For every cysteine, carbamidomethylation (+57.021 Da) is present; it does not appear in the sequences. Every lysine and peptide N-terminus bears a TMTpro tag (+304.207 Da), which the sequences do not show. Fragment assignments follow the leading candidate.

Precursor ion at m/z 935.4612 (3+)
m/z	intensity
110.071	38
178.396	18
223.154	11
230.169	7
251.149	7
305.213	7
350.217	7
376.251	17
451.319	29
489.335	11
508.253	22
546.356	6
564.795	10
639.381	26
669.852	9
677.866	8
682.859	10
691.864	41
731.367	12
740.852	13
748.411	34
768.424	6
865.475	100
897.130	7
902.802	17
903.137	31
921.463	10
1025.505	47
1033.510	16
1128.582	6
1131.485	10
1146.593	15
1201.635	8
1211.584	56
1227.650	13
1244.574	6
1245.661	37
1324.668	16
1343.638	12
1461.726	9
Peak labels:
ion	m/z
y1 +K	451.319
y3 +GM	639.381
y4 +E	768.424
y5 +P	865.475
y6 +C	1025.505
y7 +W	1211.584
y8 +I	1324.668
y9 +H	1461.726
y9++	731.367
b1 +A	376.251
b2 +I	489.335
b3 +G	546.356
b5 +SD	748.411
b8 +TS[Phospho]D	1131.485
b9 +I	1244.574
b10 +V	1343.638
b11++ +H	740.852
b8-H3PO4	1033.510
b9-H3PO4	1146.593
b10-H3PO4	1245.661
b11-H3PO4++	691.864
b14-H3PO4++	921.463
prec-H3PO4+++	902.802
HI-CO internal	223.154
HI internal	251.149
IVH internal	350.217
immonium H	110.071
tag ion	305.213
prec-H3PO4+++ 13C	903.137
Assignment: AIGSDTS[Phospho]DIVHIWCPEGMK
Estimated probability: 45%
Close rivals: AIGSDT[Phospho]SDIVHIWCPEGMK (confidence 35%); AIGS[Phospho]DTSDIVHIWCPEGMK (confidence 20%)
The fragments leave the site open.
Protein match: Centromere protein U (CENPU, Q71F23) | Position in protein: 226-244 | Organism: Homo sapiens

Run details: The material is from Homo sapiens. Urea lysis, reduction/alkylation, LysC/trypsin digestion, TMTpro-18plex labelling, Fe-NTA phosphopeptide enrichment (mini-phos), StageTip desalting; nanoLC on Accucore C18 column, Orbitrap Fusion Lumos with FAIMSpro, high-resolution MS2. Conditions of this sample: extract: phosphopeptide enrichment (Fe-NTA). Cleavage enzyme: trypsin. The mass spectrometer used was Orbitrap Fusion Lumos, with HCD as the fragmentation method.